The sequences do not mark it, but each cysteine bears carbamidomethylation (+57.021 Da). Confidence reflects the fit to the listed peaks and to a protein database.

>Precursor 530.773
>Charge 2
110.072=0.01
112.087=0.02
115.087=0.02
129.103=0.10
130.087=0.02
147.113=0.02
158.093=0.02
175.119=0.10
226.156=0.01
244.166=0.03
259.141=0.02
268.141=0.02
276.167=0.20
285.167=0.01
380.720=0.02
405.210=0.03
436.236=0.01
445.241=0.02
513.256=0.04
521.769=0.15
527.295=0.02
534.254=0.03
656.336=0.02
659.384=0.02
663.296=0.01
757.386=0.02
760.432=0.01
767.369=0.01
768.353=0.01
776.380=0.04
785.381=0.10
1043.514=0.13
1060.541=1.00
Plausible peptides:
- QRLEEETR (99%)
Modified residues: none; Molecular formula: C42H73N15O17; Theoretical neutral mass: 1059.5309 Da; Matched intensity: 80%; Bond coverage: 6 of 7; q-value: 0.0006; Precursor neutral mass: 1059.531 Da; Order not shown by the fragments: Q1-R2
Matched peaks:
imm. R-NH3 112.087
y1-NH3 158.093
y1 175.119
y2-NH3 259.141
b2-NH3 268.141
y2 276.167
b2 285.167
y3 405.210
precursor-H2O^2 521.769
b4 527.295
y4 534.254
b5 656.336
y5 663.296
a6 757.386
b6-H2O 767.369
b6-NH3 768.353
y6 776.380
b6 785.381
precursor 1060.541

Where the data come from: Sample from Mus musculus. For digestion, trypsin was used. Instrument | Q Exactive HF. Peaks come from MaxQuant's processed lists, in which most multiply charged fragments are given as 1+.